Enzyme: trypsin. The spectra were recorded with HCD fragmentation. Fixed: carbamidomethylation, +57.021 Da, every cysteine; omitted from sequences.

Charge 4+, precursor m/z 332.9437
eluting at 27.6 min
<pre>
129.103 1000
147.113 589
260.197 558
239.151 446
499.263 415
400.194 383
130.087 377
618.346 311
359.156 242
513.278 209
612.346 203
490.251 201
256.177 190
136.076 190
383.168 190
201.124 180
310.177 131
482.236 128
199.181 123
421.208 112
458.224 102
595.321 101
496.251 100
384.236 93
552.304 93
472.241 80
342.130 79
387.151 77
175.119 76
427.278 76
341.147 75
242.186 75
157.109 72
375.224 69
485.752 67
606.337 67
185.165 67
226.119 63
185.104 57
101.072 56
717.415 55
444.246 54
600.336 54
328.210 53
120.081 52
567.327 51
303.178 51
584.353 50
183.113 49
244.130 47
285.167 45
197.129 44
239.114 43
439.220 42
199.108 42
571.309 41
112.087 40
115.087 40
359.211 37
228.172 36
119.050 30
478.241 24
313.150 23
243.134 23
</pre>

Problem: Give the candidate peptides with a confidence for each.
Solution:
1. VRQDLVKDDIK, high

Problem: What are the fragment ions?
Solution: 147.113 (y1+ +K); 260.197 (y2+ +I); 375.224 (y3+ +D); 490.251 (y4+ +D); 618.346 (y5+ +K); 717.415 (y6+ +V); 359.211 (y6++); 256.177 (b2+ +VR); 384.236 (b3+ +Q); 499.263 (b4+ +D); 612.346 (b5+ +L); 129.103 (y1-H2O+); 130.087 (y1-NH3+); 242.186 (y2-H2O+); 472.241 (y4-H2O+); 600.336 (y5-H2O+); 606.337 (y10-H2O++); 239.151 (b2-NH3+); 482.236 (b4-NH3+); 595.321 (b5-NH3+); 584.353 (a5+); 228.172 (int VK); 244.130 (int KD); 285.167 (int RQ); 359.156 (int KDD); 400.194 (int RQD); 458.224 (int VKDD); 513.278 (int RQDL); 101.072 (Q immonium); 112.087 (R-NH3 immonium)

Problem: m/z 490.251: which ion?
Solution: The ion y4+ accounts for m/z 490.251: the last 4 residues (DDIK), charge 1+.

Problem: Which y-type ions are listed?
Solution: y1, y2, y3, y4, y5 and y6.